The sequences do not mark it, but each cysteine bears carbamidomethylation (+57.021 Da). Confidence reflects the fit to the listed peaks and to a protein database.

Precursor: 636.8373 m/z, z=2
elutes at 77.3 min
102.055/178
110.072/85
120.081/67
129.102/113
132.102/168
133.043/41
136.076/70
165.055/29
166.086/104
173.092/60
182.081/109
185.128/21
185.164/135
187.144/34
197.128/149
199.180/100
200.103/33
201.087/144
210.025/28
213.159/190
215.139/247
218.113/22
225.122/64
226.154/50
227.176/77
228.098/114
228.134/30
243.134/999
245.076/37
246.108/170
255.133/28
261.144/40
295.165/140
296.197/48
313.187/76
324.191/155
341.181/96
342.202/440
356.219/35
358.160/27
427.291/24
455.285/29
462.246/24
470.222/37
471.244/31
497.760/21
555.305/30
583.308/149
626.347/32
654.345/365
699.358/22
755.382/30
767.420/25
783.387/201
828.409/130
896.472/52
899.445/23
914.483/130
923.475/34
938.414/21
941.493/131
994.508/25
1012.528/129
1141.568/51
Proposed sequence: SGTLPKDELAEL
How sure: very high
Calculated mass: 1271.6609 Da; Backbone bonds with an ion: 7 of 11; Observed mass: 1271.660 Da; Residues whose order the peaks leave open: S1-T3, P5-D7
Labelled peaks:
mz,ion
102.055,imm E
132.102,y1
218.113,a3
228.098,b3-18
243.134,y2-18
246.108,b3
261.144,y2
341.181,b4-18
358.160,internal DEL
462.246,b9-18(2+)
470.222,internal PKDE
471.244,b9(2+)
497.760,b10-18(2+)
583.308,internal PKDEL
654.345,internal PKDELA
699.358,b7
828.409,b8
896.472,y8-18
914.483,y8
923.475,b9-18
941.493,b9
994.508,b10-18
1012.528,b10
1141.568,b11

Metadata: The sample was sourced from Homo sapiens. Experimental condition: material: prefrontal cortex, sarkosyl-insoluble filament extract; clinical group: FTLD-TDP type C; extract: sarkosyl-insoluble, chymotrypsin digest; fraction: 1. Protease used: chymotrypsin. Acquisition: HCD on Q Exactive Plus.